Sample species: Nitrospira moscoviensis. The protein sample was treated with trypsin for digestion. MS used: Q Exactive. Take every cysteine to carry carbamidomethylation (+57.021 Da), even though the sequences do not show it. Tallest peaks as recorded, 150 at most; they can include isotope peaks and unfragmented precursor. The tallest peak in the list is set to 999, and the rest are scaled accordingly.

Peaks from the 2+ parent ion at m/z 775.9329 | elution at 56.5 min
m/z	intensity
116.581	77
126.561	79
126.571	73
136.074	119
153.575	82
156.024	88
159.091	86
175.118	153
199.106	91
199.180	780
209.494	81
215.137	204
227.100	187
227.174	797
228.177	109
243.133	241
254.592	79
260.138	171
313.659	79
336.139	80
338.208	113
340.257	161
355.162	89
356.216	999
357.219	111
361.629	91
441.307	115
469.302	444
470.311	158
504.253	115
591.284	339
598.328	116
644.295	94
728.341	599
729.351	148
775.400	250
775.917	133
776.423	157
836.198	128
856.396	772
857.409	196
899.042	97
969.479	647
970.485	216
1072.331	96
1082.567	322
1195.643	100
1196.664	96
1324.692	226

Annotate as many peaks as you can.
y1 +R: 175.12
y4 +SQN: 504.25
y5 +S: 591.28
y6 +H: 728.34
y7 +Q: 856.40
y8 +L: 969.48
y9 +L: 1082.57
y10 +L: 1195.64
y10^2+: 598.33
y11 +E: 1324.69
b2 +LI: 227.17
b3 +E: 356.22
b4 +L: 469.30
b3-H2O: 338.21
a2: 199.18
a4: 441.31
internal IE-CO: 215.14
internal IE: 243.13
internal LLL: 340.26
b2 M+1: 228.18
b3 M+1: 357.22
y6 M+1: 729.35
y8 M+1: 970.49

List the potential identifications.
LIELLLQHSSQNR
Estimated confidence: almost certain

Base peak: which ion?
m/z 356.216 is identified as b3, representing the first 3 residues (LIE), charge 1+.

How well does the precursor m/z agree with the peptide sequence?
Calculation gives m/z 775.9361, hence an error of -4.1 ppm.